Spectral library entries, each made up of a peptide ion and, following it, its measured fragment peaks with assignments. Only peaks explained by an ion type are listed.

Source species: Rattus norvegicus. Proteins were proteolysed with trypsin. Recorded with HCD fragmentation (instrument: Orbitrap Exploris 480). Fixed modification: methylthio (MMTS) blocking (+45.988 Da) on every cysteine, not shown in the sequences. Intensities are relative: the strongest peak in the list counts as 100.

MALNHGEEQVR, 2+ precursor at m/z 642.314
picco 1081.543 int. 16 (y9)
picco 968.456 int. 48 (y8)
picco 951.432 int. 9 (y8-NH3)
picco 854.409 int. 59 (y7)
picco 837.378 int. 6 (y7-NH3)
picco 717.351 int. 100 (y6)
picco 660.330 int. 10 (y5)
picco 633.800 int. 74 (precursor-NH3^2)
picco 633.312 int. 19 (precursor-H2O^2)
picco 576.792 int. 39 (y10^2)
picco 568.282 int. 19 (y10-NH3^2)
picco 567.274 int. 14 (b5)
picco 541.276 int. 33 (y9^2)
picco 539.274 int. 26 (a5)
picco 532.762 int. 14 (y9-NH3^2)
picco 531.291 int. 10 (y4)
picco 484.733 int. 38 (y8^2)
picco 476.225 int. 12 (y8-NH3^2)
picco 427.709 int. 31 (y7^2)
picco 402.249 int. 8 (y3)
picco 365.196 int. 10 (int LNH)
picco 316.169 int. 17 (b3)
picco 252.110 int. 7 (int NH)
picco 228.134 int. 5 (int LN)
picco 203.085 int. 46 (b2)
picco 200.139 int. 7 (int LN-CO)
picco 175.119 int. 44 (y1)
picco 175.091 int. 21 (a2)
picco 110.071 int. 58 (immonium H)
Posterior probability: 99%

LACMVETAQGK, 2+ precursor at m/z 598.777
picco 1083.466 int. 46 (y10)
picco 1012.428 int. 100 (y9)
picco 863.428 int. 44 (y8)
picco 732.389 int. 98 (y7)
picco 633.321 int. 71 (y6)
picco 615.313 int. 10 (y6-H2O)
picco 504.278 int. 34 (y5)
picco 451.149 int. 9 (int ACMV)
picco 403.229 int. 13 (y4)
picco 380.113 int. 8 (int CMV)
picco 352.081 int. 8 (int ACM)
picco 334.126 int. 51 (b3)
picco 332.193 int. 15 (y3)
picco 204.135 int. 16 (y2)
picco 186.125 int. 14 (y2-H2O)
picco 185.129 int. 95 (b2)
picco 157.133 int. 83 (a2)
picco 147.113 int. 50 (y1)
picco 130.087 int. 19 (y1-NH3)
picco 129.102 int. 43 (y1-H2O)
Posterior probability: 99%

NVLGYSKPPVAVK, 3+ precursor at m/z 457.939
picco 1045.608 int. 5 (y10)
picco 825.525 int. 18 (y8)
picco 738.487 int. 9 (y7)
picco 610.392 int. 69 (y6)
picco 579.848 int. 48 (y11^2)
picco 523.306 int. 45 (y10^2)
picco 513.341 int. 12 (y5)
picco 494.797 int. 9 (y9^2)
picco 464.286 int. 7 (int PPVAV)
picco 413.265 int. 6 (y8^2)
picco 334.177 int. 5 (int LGY)
picco 327.204 int. 6 (b3)
picco 317.217 int. 5 (y3)
picco 305.700 int. 13 (y6^2)
picco 268.167 int. 4 (int PVA)
picco 246.182 int. 10 (y2)
picco 214.119 int. 28 (b2)
picco 186.124 int. 100 (a2)
picco 147.113 int. 43 (y1)
picco 136.076 int. 44 (immonium Y)
picco 130.086 int. 20 (y1-NH3)
picco 129.102 int. 68 (y1-H2O)
Posterior probability: 99%

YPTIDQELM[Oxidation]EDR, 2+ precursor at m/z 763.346
picco 1362.625 int. 10 (y11)
picco 1298.626 int. 7 (y11-CH4SO)
picco 1265.568 int. 66 (y10)
picco 1201.572 int. 37 (y10-CH4SO)
picco 1164.516 int. 42 (y9)
picco 1100.515 int. 23 (y9-CH4SO)
picco 1051.437 int. 100 (y8)
picco 987.441 int. 42 (y8-CH4SO)
picco 936.412 int. 33 (y7)
picco 872.410 int. 17 (y7-CH4SO)
picco 808.349 int. 23 (y6)
picco 754.331 int. 39 (precursor-H2O^2)
picco 744.358 int. 8 (y6-CH4SO)
picco 731.348 int. 66 (precursor-CH4SO^2)
picco 681.814 int. 100 (y11^2)
picco 679.308 int. 23 (y5)
picco 649.813 int. 32 (y11-CH4SO^2)
picco 624.292 int. 7 (y10-H2O^2)
picco 615.314 int. 9 (y5-CH4SO)
picco 590.284 int. 18 (b5)
picco 582.768 int. 8 (y9^2)
picco 566.227 int. 16 (y4)
picco 457.247 int. 11 (b4-H2O)
picco 427.217 int. 14 (int PTID)
picco 419.191 int. 7 (y3)
picco 362.170 int. 34 (b3)
picco 344.160 int. 17 (b3-H2O)
picco 290.144 int. 16 (y2)
picco 261.124 int. 35 (b2)
picco 233.128 int. 41 (a2)
picco 175.119 int. 36 (y1)
picco 136.076 int. 49 (immonium Y)
Posterior probability: 99%